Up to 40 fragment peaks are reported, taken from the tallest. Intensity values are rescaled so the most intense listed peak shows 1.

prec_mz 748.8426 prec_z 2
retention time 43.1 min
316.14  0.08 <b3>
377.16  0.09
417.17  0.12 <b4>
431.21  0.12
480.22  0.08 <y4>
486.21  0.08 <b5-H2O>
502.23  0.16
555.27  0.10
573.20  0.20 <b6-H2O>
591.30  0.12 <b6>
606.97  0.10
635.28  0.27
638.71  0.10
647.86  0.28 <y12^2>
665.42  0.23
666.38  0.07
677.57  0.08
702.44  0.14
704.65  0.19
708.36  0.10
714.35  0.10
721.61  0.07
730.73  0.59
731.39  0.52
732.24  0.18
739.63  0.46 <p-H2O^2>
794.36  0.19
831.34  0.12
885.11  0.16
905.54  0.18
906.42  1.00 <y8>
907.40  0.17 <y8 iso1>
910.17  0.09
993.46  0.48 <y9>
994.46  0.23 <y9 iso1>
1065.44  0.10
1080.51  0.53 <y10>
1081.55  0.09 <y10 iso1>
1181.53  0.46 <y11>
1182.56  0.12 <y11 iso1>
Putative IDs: {"MALTSSPEAEAMMK": "90%"}
Modified residues: none | Chemical formula: C61H105N15O22S3 | Explained intensity: 53% | Measured neutral mass: 1495.671 Da | Residues whose order the peaks leave open: M1-A2, P7-E10, A11-K14

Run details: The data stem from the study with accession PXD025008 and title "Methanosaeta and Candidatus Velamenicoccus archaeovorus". Conditions of this sample: run type: fraction series; organism: Methanosaeta and Candidatus Velamenicoccus archaeovorus (enrichment culture); material: cells; medium: methanogenic medium with limonene as carbon source; fraction: gel slice 10. The peptides result from digestion with trypsin. Acquisition details: instrument LTQ Orbitrap Velos, fragmentation CID. The fragment scans are low resolution (about ±0.5 m/z).